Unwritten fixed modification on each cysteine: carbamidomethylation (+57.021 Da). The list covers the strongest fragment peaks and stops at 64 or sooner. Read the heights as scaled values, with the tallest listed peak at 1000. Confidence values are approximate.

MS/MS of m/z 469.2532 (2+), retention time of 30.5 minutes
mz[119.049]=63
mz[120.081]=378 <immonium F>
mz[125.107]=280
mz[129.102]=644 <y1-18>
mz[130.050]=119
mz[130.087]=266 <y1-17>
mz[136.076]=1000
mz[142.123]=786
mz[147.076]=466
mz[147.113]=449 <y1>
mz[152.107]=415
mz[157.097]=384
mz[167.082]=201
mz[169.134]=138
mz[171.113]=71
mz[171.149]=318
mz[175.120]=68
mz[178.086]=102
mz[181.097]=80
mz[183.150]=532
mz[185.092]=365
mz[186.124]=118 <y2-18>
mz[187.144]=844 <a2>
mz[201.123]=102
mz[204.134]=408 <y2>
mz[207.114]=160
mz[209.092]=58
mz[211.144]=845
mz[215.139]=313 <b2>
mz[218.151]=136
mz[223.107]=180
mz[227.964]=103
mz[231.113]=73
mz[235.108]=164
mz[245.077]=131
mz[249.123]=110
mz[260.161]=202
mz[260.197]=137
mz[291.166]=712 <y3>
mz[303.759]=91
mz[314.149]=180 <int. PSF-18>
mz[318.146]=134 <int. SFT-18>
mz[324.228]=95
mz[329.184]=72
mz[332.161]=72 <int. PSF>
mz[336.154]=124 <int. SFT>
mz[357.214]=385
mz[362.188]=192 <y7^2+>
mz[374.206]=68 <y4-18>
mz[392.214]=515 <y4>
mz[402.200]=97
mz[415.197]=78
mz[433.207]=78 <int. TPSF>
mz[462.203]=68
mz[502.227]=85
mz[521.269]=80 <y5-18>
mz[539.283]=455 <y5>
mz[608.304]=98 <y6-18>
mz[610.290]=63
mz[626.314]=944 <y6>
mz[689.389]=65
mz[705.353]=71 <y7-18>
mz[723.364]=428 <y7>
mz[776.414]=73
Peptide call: LTPSFTSGK (confident)
Chemical formula: C42H68N10O14; Monoisotopic mass: 936.4916 Da; Mass error: +0.2 ppm; Explained intensity: 46%; Species: Drosophila melanogaster; Order not shown by the fragments: L1-T2

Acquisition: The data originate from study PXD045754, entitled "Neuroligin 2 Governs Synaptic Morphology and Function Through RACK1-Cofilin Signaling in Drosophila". The analysed material came from Drosophila melanogaster. The sample: extract: affinity pull-down. Cleaved with trypsin. Peptides were fragmented with HCD and the spectra were recorded on Q Exactive.